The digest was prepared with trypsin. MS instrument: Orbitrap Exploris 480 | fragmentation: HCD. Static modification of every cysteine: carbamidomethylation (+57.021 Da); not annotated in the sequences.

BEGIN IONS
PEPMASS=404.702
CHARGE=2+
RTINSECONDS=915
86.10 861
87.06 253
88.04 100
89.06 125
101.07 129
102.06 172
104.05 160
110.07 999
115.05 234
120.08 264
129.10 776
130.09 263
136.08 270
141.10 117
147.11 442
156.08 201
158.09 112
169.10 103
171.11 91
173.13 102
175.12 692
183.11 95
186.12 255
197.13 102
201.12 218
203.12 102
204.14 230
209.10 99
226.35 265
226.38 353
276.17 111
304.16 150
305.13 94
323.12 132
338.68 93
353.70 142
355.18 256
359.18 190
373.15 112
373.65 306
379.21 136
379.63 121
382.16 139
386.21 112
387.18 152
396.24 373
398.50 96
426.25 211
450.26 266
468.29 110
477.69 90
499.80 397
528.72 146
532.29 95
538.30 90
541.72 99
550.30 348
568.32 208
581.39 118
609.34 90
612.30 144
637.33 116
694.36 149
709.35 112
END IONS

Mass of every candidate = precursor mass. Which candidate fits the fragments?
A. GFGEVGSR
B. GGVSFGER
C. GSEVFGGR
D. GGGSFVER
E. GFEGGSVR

(D)

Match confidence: almost certain
Peaks accounted for: a(2) (87.06) | immonium E (102.06) | b(2) (115.05) | immonium F (120.08) | y(1)-NH3 (158.09) | y(1) (175.12) | y(2) (304.16) | y(6)-H2O++ (338.68) | y(3)-NH3 (386.21) | y(4)-H2O (532.29) | y(4) (550.30) | y(5) (637.33) | y(6) (694.36)